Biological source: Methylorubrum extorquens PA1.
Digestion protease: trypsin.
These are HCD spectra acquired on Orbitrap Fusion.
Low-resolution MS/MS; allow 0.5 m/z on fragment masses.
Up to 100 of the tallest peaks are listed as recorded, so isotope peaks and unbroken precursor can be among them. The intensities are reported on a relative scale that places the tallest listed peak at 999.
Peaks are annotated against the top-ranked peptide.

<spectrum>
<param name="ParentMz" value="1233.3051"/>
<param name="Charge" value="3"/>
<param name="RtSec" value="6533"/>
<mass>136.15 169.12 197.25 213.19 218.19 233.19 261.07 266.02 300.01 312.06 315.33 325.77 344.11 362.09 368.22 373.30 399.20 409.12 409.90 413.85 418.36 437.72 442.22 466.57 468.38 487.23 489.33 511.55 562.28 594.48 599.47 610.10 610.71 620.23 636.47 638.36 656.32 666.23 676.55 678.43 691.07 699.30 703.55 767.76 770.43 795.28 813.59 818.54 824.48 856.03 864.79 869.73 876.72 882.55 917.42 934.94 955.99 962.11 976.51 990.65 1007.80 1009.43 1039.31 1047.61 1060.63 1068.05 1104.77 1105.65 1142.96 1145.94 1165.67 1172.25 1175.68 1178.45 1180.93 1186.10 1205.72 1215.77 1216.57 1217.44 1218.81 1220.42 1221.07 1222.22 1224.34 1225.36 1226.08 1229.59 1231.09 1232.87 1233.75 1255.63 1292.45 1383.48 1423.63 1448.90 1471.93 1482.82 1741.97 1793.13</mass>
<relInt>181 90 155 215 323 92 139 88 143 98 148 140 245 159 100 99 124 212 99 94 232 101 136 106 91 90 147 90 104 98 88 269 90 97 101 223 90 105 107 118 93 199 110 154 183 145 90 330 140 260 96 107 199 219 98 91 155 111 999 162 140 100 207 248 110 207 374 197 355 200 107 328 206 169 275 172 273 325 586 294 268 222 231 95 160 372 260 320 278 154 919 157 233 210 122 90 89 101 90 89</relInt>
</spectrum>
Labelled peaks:
| m/z | ion |
|---|---|
| 218.19 | y2+ |
| 418.36 | y4+ |
| 489.33 | y5+ |
| 703.55 | y7+ |
| 818.54 | y8+ |
| 976.51 | y10+ |
| 1047.61 | y11+ |
| 1104.77 | y12+ |
| 691.07 | y14++ |
| 1741.97 | y17+ |
| 399.20 | b4+ |
| 599.47 | b6+ |
| 656.32 | b7+ |
| 882.55 | b9+ |
| 638.36 | b7-H2O+ |
| 136.15 | Y immonium |
| 1105.65 | y12+ M+1 |
Ranking: {"MAPVSIGLILDEQPDLTYPYTYLGAGTDTLASIAK": "99%"}
Modified residues: none; Molecular formula: C168H265N37O54S; Theoretical neutral mass: 3696.8848 Da; Error: +2.3 ppm; Explained intensity: 22%; Cleavages seen: 14 of 34; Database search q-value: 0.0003; Protein: NADH-quinone oxidoreductase (KEC54_06145, A0AAX3WHX7); Location: 400-434; Species: Methylorubrum extorquens; Observed mass: 3696.893 Da